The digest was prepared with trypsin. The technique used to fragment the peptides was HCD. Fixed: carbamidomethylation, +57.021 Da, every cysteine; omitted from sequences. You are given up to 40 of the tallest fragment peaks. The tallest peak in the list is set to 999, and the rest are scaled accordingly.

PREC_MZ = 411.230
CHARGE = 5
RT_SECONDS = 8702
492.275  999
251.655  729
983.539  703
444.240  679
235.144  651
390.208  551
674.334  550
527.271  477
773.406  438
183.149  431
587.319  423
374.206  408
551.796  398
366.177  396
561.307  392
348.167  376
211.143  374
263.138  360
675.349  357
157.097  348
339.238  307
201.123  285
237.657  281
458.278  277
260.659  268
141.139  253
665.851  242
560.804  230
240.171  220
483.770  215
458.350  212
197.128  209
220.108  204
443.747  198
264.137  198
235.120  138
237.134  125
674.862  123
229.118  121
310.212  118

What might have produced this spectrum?
YVATLGVEVHPLVFHTNR, highly likely, 90%

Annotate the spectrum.
y_3: 390.208
y_4: 527.271
y_4^2+: 264.137
y_5: 674.334
y_6: 773.406
y_7^2+: 443.747
y_8: 983.539
y_8^2+: 492.275
y_9^2+: 560.804
y_9^3+: 374.206
y_11^2+: 674.862
b_2: 263.138
y_9-18^2+: 551.796
y_11-18^2+: 665.851
b_6-18: 587.319
a_2: 235.144
internal GV: 157.097
internal PL-28: 183.149
internal VE-28: 201.123
internal PL: 211.143
internal VE: 229.118
internal HP: 235.120
internal VH: 237.134
internal PLV: 310.212
internal EVH-18: 348.167
internal EVH: 366.177

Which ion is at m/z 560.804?
mz=560.804; ion=y_9^2+; description=the last 9 residues (HPLVFHTNR), charge 2+

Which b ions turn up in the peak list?
b2.